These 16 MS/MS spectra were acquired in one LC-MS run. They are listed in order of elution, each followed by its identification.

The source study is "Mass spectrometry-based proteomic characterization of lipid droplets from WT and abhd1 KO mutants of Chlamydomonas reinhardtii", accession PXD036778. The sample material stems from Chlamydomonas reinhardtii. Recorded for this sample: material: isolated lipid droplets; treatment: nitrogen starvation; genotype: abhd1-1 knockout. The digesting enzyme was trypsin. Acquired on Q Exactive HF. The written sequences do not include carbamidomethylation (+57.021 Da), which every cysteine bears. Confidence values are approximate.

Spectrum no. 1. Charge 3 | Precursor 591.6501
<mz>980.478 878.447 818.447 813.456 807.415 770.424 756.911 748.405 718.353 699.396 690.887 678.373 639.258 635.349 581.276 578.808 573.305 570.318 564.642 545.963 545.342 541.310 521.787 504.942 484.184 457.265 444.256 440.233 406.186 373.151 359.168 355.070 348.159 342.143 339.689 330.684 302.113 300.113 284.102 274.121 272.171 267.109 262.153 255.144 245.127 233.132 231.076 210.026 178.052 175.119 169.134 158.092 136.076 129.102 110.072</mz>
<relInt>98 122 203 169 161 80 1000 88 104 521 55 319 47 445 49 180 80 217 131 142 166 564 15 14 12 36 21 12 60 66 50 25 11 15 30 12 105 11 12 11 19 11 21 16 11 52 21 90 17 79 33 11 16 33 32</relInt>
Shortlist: {"M[+15.9949]LDKLNERPDLKER": "near certain"}
Mass error: +1.9 ppm
Annotated peaks:
y1	175.119
y4	545.342
y5^2	330.684
y7^2	457.265
y8^2	521.787
y9^2	578.808
y10^2	635.349
y11^2	699.396
y12^2	756.911
y12^3	504.942
y13^2	813.456
y1-NH3	158.092
y11-NH3^2	690.887
y12-NH3^2	748.405
a2	233.132
a3	348.159
prec-CH4SO^3	570.318

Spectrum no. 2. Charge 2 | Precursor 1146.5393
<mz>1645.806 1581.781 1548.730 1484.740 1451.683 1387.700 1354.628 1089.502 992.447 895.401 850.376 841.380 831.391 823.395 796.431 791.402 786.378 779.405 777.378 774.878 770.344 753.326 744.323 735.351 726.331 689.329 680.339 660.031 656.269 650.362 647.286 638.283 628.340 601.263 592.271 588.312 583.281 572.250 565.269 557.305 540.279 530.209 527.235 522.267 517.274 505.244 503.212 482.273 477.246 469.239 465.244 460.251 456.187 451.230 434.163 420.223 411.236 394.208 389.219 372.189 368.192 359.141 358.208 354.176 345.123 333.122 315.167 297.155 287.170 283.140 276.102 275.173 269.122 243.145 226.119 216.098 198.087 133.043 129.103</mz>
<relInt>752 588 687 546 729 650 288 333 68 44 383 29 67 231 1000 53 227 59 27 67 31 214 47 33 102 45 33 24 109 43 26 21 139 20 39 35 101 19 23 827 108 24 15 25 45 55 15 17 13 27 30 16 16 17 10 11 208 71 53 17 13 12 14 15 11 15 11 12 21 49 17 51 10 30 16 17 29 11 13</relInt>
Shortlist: {"GSAVAM[+15.9949]GGPPPPQAM[+15.9949]DPAAPANKQ": "near certain"}
Mass error: -1.5 ppm
Annotated peaks:
y2	275.173
y3	389.219
y4	460.251
y5	557.305
y6	628.340
y8	796.431
y13	1354.628
y14	1451.683
y15	1548.730
y15^2	774.878
y16	1645.806
y16^2	823.395
b3	216.098
b4	315.167
b8	647.286
b9	744.323
b10	841.380
y3-NH3	372.189
y5-NH3	540.279
y8-NH3	779.405
y14-CH4SO	1387.700
y15-CH4SO	1484.740
y16-CH4SO^2	791.402
b3-H2O	198.087
b4-H2O	297.155
b5-H2O	368.192
b6-CH4SO	469.239
b7-H2O	572.250
b8-CH4SO	583.281
b9-CH4SO	680.339
b9-H2O	726.331
a4	287.170
PQ internal	226.119
NK internal	243.145
AM[+15.9949]G internal	276.102
PAN internal	283.140
AM[+15.9949]GG internal	333.122
APAN internal	354.176
M[+15.9949]GGP internal	359.141
PPQA internal	394.208
PANK internal	411.236
PPPQ internal	420.223
PPPPQ internal	517.274
PAAPAN internal	522.267
PPPPQA internal	588.312
PPQAM[+15.9949]D internal	656.269

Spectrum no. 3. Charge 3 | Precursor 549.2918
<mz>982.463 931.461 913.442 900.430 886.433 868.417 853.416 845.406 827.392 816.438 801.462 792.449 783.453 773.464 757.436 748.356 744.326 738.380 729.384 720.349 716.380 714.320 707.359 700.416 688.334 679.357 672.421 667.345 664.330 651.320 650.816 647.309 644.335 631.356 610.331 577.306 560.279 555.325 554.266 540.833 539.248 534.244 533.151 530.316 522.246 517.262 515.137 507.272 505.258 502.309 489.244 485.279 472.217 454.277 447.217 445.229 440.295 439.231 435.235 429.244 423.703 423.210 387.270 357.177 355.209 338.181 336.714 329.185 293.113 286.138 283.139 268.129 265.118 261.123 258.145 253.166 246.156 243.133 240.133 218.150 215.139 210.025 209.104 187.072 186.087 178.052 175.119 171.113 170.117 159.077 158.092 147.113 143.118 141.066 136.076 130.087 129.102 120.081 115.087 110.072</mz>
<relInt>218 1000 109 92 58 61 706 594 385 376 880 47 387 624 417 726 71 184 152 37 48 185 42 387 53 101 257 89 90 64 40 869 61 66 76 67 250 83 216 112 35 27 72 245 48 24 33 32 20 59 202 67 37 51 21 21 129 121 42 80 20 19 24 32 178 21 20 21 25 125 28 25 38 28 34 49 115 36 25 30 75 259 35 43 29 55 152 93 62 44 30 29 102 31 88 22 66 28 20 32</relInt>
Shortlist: {"AVIRPYTPTSANEAR": "near certain"}
Mass error: -2.9 ppm
Annotated peaks:
y1	175.119
y2	246.156
y4	489.244
y5	560.279
y6	647.309
y7	748.356
y8	845.406
y8^2	423.210
y13^2	738.380
b2	171.113
b4	440.295
b6	700.416
b7	801.462
y1-NH3	158.092
y4-NH3	472.217
y8-H2O	827.392
y13-H2O^2	729.384
b7-H2O	783.453
a2	143.118
a6	672.421
a7	773.464
SA-H2O internal	141.066
SA internal	159.077
AN internal	186.087
PY internal	261.123
YT internal	265.118
PTS-H2O internal	268.129
PTS internal	286.138
PTSA internal	357.177
imm Y	136.076

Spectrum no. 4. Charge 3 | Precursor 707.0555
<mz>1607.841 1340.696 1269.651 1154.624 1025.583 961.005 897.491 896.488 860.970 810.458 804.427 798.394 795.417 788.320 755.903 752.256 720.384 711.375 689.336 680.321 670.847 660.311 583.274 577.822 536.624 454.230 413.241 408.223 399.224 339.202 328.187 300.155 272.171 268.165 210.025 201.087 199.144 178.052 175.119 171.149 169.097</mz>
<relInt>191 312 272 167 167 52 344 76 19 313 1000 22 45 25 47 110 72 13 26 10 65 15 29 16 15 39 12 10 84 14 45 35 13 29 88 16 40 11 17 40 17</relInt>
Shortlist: {"VVEAIPAVADEKSPQGKQPR": "near certain"}
Mass error: +0.6 ppm
Annotated peaks:
y1	175.119
y2	272.171
y7	810.458
y8	897.491
y9	1025.583
y10	1154.624
y10^2	577.822
y11	1269.651
y12	1340.696
y12^2	670.847
y13^2	720.384
y14^2	755.903
y15	1607.841
y15^2	804.427
y16^2	860.970
y17^2	896.488
y18^2	961.005
b2	199.144
b3	328.187
b4	399.224
y13-H2O^2	711.375
y15-H2O^2	795.417
a2	171.149
PA internal	169.097
EA internal	201.087
PAV internal	268.165
VEA internal	300.155
PAVA internal	339.202
VEAI internal	413.241
PAVAD internal	454.230
PAVADE internal	583.274

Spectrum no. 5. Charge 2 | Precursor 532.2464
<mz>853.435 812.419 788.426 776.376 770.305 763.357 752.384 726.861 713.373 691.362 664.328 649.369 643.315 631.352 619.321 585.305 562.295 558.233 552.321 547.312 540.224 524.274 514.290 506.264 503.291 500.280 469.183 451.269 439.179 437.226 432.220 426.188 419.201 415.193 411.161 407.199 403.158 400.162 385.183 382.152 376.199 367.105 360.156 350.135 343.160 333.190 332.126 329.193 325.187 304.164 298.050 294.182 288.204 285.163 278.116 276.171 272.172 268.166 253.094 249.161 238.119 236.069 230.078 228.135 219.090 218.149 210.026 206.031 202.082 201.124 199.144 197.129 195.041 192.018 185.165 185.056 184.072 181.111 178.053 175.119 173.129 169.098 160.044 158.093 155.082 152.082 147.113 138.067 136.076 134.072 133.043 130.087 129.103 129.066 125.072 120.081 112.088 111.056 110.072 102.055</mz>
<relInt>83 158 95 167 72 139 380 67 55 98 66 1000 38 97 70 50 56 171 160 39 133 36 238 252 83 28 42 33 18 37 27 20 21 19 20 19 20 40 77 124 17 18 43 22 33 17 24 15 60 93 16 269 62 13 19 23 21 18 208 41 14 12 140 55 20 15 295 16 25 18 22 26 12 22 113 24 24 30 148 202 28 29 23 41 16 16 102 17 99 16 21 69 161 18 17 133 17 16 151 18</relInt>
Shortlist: {"HDFSAPDFK": "near certain"}
Mass error: +1.1 ppm
Annotated peaks:
y1	147.113
y2	294.182
y4	506.264
y6	664.328
b2	253.094
b3	400.162
b5	558.233
b7	770.305
y1-H2O	129.103
y1-NH3	130.087
y2-H2O	276.171
b3-H2O	382.152
b4-H2O	469.183
b5-H2O	540.224
DFS-H2O internal	332.126
DFS internal	350.135
PDF internal	360.156
imm H	110.072
imm F	120.081

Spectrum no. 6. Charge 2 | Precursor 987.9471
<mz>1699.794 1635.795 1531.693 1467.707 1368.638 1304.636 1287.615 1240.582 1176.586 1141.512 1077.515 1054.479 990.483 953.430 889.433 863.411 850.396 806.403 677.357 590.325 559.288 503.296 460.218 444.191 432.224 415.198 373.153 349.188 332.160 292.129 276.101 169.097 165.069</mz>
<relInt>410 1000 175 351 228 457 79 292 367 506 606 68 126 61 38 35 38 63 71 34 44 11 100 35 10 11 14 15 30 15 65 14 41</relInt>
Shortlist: {"M[+15.9949]QPAYQVSTM[+15.9949]ESSSGLAR": "near certain"}
Mass error: -1.3 ppm
Annotated peaks:
y5	503.296
y6	590.325
y7	677.357
y8	806.403
y9	953.430
y10	1054.479
y11	1141.512
y12	1240.582
y13	1368.638
y14	1531.693
y16	1699.794
y16^2	850.396
b2	276.101
b3	373.153
b4	444.191
y9-CH4SO	889.433
y10-CH4SO	990.483
y11-CH4SO	1077.515
y12-CH4SO	1176.586
y13-CH4SO	1304.636
y14-CH4SO	1467.707
y16-CH4SO	1635.795
PAY internal	332.160
QPAY internal	460.218
PAYQV internal	559.288

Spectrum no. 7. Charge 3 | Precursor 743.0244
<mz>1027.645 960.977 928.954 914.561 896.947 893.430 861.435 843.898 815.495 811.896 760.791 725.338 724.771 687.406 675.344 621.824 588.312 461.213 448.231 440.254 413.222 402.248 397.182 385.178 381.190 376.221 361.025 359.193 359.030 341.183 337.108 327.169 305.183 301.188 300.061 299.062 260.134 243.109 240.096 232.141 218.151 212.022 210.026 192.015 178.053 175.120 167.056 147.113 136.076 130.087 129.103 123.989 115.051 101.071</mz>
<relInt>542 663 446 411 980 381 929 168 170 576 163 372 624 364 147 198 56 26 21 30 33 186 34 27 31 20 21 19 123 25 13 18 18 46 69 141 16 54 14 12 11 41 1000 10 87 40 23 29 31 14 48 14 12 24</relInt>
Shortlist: {"GGQQAVVRYPM[+15.9949]EGYSADVAGR": "near certain"}
Mass error: +1.2 ppm
Annotated peaks:
y1	175.120
y2	232.141
y4	402.248
y6	588.312
y7	675.344
y15^2	843.898
y16^2	893.430
y17^2	928.954
b2	115.051
b3	243.109
y16-CH4SO^2	861.435
imm Q	101.071
imm Y	136.076

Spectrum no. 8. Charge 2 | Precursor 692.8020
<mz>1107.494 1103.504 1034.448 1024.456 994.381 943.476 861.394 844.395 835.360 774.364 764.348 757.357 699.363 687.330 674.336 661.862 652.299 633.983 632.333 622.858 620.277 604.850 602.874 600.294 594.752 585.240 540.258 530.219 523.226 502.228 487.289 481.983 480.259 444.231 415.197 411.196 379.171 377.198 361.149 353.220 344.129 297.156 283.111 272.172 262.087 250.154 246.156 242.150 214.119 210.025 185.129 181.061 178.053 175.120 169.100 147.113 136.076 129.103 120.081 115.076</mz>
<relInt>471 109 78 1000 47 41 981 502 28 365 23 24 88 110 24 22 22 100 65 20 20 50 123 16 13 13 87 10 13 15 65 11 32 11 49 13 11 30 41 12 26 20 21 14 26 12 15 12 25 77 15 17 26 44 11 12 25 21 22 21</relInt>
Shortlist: {"VNM[+15.9949]YSSFYMAR": "near certain"}
Mass error: -4.1 ppm
Annotated peaks:
y1	175.120
y2	246.156
y3	377.198
y4	540.258
y5	687.330
y6	774.364
y7	861.394
y8	1024.456
b2	214.119
y6-NH3^2	379.171
y9-CH4SO	1107.494
b3-CH4SO	297.156
b3-NH3	344.129
NM[+15.9949] internal	262.087
imm F	120.081
imm Y	136.076

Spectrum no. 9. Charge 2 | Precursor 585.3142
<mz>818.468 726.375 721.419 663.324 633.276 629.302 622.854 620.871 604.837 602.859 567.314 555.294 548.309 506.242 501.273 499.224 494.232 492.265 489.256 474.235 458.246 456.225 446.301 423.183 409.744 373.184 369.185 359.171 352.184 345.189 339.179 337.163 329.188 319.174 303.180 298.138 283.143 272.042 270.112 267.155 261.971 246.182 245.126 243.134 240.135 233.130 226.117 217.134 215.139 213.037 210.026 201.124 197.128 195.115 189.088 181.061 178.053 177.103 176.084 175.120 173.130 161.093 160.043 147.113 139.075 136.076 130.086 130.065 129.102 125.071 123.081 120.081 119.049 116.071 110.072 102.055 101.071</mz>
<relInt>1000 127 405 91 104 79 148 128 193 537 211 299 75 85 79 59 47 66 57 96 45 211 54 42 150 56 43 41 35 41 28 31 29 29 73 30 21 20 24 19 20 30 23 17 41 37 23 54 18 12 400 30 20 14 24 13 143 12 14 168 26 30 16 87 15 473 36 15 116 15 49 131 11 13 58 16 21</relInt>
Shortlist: {"TSYPFGATVVK": "near certain"}
Mass error: +0.9 ppm
Annotated peaks:
y1	147.113
y2	246.182
y4	446.301
y7	721.419
y8^2	409.744
b2	189.088
y1-H2O	129.102
y1-NH3	130.086
a2	161.093
PFGAT internal	474.235
imm F	120.081
imm Y	136.076

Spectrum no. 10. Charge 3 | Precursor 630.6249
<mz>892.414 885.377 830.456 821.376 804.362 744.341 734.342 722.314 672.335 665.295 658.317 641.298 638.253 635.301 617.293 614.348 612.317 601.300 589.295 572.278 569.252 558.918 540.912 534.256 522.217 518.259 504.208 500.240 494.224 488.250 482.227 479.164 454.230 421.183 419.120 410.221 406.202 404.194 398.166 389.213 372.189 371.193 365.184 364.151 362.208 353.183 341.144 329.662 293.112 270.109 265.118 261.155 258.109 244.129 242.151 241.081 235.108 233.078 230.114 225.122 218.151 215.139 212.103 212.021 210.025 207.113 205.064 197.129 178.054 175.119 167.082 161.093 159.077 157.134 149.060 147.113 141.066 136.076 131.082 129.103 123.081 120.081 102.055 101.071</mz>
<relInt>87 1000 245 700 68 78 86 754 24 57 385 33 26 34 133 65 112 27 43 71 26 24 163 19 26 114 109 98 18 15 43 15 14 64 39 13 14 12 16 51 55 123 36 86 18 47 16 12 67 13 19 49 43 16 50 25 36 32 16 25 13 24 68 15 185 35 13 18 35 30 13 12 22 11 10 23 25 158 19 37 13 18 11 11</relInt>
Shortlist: {"GTAYELQEIYGM[+15.9949]EQNK": "near certain"}
Mass error: +0.8 ppm
Annotated peaks:
y1	147.113
y2	261.155
y2^2	131.082
y3	389.213
y4	518.259
y5	665.295
y6	722.314
y7	885.377
b2	159.077
b3	230.114
b5	522.217
b6	635.301
b8	892.414
y1-H2O	129.103
y2-NH3	244.129
y3-NH3	372.189
y4-H2O	500.240
y6-CH4SO	658.317
y7-CH4SO	821.376
b2-H2O	141.066
b3-H2O	212.103
b5-H2O	504.208
b6-H2O	617.293
a5	494.224
GM[+15.9949] internal	205.064
AY-CO internal	207.113
AY internal	235.108
LQ internal	242.151
QE internal	258.109
YE-CO internal	265.118
YE internal	293.112
ELQ-H2O internal	353.183
AYE internal	364.151
ELQ internal	371.193
YELQ internal	534.256
imm Q	101.071
imm E	102.055
imm Y	136.076

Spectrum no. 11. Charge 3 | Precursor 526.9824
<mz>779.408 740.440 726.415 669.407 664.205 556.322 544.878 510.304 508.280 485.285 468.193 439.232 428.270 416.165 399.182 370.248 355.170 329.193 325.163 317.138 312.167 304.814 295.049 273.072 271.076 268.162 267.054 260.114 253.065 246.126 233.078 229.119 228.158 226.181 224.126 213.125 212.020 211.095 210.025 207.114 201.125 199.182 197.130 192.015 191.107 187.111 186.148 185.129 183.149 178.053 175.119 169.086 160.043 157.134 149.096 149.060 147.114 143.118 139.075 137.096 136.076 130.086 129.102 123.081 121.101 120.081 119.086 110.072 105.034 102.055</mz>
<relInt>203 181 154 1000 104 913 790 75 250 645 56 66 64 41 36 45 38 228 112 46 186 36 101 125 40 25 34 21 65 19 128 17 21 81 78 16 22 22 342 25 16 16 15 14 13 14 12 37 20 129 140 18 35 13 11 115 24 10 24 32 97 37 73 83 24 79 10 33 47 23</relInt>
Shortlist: {"QKLIENIALAGVPGR": "near certain"}
Mass error: +0.0 ppm
Annotated peaks:
y1	175.119
y3	329.193
y5	485.285
y6	556.322
y7	669.407
y8	740.440
b3	370.248
b6	726.415
y3-NH3	312.167
b2-H2O^2	120.081
IA-CO internal	157.134
IA internal	185.129
VP internal	197.130
imm E	102.055

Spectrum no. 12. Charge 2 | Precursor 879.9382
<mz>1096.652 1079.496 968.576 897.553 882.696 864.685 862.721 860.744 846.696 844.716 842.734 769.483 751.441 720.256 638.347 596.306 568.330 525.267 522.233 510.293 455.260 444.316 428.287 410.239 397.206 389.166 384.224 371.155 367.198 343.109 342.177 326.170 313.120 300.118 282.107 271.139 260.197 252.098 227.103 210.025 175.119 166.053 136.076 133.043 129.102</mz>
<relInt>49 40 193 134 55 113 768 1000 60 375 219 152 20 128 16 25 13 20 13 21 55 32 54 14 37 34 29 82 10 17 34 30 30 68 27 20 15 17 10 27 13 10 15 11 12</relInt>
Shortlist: {"[+42.0106]-SSTACNGAAGAPEVAILK": "very likely"}
Mass error: +0.0 ppm
Annotated peaks:
y2	260.197
y4	444.316
y7	769.483
y9	897.553
y10	968.576
y12	1096.652
b4	389.166
b7	720.256
y1-H2O	129.102
b3-H2O	300.118
b4-H2O	371.155
AAGA internal	271.139
PEV internal	326.170
APEV internal	397.206
PEVAI internal	510.293
imm C(cam)	133.043

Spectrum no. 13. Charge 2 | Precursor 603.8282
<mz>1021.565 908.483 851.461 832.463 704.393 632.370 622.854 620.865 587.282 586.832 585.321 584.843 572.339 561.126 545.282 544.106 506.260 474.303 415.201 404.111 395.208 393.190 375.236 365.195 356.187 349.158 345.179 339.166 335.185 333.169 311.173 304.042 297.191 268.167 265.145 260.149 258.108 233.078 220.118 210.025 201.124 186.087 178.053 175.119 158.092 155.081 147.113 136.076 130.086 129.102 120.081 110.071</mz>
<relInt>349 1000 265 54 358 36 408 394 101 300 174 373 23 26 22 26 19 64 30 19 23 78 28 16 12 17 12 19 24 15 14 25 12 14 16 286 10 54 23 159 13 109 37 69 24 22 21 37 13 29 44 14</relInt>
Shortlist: {"ANLGFTEVLSR": "near certain"}
Mass error: +1.2 ppm
Annotated peaks:
y1	175.119
y3	375.236
y4	474.303
y6	704.393
y7	851.461
y8	908.483
y9	1021.565
b2	186.087
b4-NH3	339.166
b6-NH3	587.282
a2	158.092
LS internal	201.124
imm F	120.081

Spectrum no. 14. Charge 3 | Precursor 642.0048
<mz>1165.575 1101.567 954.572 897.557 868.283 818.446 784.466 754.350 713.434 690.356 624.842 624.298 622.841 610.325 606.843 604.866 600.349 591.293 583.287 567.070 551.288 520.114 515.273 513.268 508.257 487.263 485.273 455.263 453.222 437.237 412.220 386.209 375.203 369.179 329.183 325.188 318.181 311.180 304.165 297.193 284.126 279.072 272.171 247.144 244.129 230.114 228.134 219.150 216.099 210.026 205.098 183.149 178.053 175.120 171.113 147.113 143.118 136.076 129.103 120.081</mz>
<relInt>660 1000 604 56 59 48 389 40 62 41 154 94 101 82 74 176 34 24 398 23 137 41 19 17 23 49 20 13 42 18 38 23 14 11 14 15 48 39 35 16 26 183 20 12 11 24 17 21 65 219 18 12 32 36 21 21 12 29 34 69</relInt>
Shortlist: {"IGFVAGTIPADKVM[+15.9949]GFER": "very likely"}
Mass error: +0.1 ppm
Annotated peaks:
y1	175.120
y2	304.165
y4	508.257
y6	754.350
y10	1165.575
y10^2	583.287
y12^2	690.356
b2	171.113
b3	318.181
y5-CH4SO	591.293
y10-CH4SO	1101.567
y10-CH4SO^2	551.288
a2	143.118
VAG internal	228.134
AGT internal	230.114
PAD internal	284.126
GFVA internal	375.203
PADK internal	412.220
imm F	120.081
Looks chimeric with: TNIGIALITNPR [z=2] - b2 216.099, y2 272.171, b3 329.183, y4 487.263, y5 600.349, y6 713.434, y7 784.466, y8 897.557, y9 954.572

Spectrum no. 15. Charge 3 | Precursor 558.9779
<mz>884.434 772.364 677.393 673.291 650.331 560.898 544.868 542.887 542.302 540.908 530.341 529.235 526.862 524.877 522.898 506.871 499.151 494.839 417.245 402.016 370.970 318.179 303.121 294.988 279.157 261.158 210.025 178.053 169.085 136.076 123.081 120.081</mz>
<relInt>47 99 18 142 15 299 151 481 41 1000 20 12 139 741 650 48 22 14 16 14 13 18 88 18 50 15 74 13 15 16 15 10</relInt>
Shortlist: {"TERGNDVIIFLVGNK": "very likely"}
Mass error: +1.1 ppm
Annotated peaks:
y2	261.158
y3	318.179
y4	417.245
y6	677.393
b6	673.291
b7	772.364
imm F	120.081

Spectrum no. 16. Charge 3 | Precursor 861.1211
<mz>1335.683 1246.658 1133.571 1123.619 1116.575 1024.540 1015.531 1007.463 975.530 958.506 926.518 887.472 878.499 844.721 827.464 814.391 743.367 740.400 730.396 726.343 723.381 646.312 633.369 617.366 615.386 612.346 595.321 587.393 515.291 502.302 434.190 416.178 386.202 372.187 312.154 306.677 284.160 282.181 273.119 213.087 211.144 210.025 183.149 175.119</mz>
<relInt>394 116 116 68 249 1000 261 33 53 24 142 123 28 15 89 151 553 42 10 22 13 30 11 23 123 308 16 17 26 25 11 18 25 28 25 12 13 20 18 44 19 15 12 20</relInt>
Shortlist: {"SSSTAPTPPPPLLPDVPLAPGTTPDR": "very likely"}
Mass error: -0.8 ppm
Annotated peaks:
y1	175.119
y6	646.312
y7	743.367
y7^2	372.187
y8	814.391
y10	1024.540
y11	1123.619
y13	1335.683
y17^2	878.499
y19^2	975.530
b5	434.190
b12	1133.571
b13	1246.658
y2-NH3	273.119
y7-NH3	726.343
b5-H2O	416.178
PL-CO internal	183.149
PL internal	211.144
PD internal	213.087
PLA internal	282.181
PDV internal	312.154
PPPPL internal	502.302
PPPPLL internal	615.386